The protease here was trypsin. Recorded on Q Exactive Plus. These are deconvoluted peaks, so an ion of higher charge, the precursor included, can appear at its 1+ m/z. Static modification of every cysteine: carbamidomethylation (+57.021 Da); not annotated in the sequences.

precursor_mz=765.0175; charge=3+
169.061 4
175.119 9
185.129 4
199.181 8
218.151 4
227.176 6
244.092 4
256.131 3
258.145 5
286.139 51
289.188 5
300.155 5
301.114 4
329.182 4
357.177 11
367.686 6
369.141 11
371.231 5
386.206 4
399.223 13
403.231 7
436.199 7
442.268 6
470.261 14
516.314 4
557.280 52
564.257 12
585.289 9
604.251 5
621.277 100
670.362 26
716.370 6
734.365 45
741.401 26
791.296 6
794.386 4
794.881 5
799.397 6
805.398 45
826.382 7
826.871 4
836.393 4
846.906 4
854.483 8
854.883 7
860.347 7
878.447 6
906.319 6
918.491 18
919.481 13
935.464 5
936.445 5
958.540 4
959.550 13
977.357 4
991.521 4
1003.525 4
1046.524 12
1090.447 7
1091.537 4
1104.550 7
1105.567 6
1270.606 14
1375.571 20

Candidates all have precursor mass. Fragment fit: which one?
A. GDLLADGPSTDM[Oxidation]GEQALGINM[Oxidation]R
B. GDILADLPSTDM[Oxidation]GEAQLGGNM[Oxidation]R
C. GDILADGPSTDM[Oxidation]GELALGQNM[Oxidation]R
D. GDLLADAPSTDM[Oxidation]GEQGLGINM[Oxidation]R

GDILADGPSTDM[Oxidation]GELALGQNM[Oxidation]R (C). The counts of b and y ions that match are 11 for A, 7 for B, 15 for C and 7 for D.

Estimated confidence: 0.98
Peak assignments: 175.119 -> y1 | 185.129 -> internal LA | 199.181 -> internal IL-CO | 227.176 -> internal IL | 244.092 -> internal ADG | 258.145 -> a3 | 286.139 -> b3 | 300.155 -> internal LAD | 357.177 -> internal LADG | 367.686 -> y6 2+ | 371.231 -> a4 | 399.223 -> b4 | 436.199 -> y3 | 442.268 -> a5 | 470.261 -> b5 | 557.280 -> y5-CH4SO | 564.257 -> y4 | 585.289 -> b6 | 604.251 -> y5-NH3 | 621.277 -> y5 | 670.362 -> y6-CH4SO | 734.365 -> y6 | 741.401 -> y7-CH4SO | 805.398 -> y7 | 854.483 -> y8-CH4SO | 854.883 -> y16 2+ | 918.491 -> y8 | 1104.550 -> y10 | 1375.571 -> b14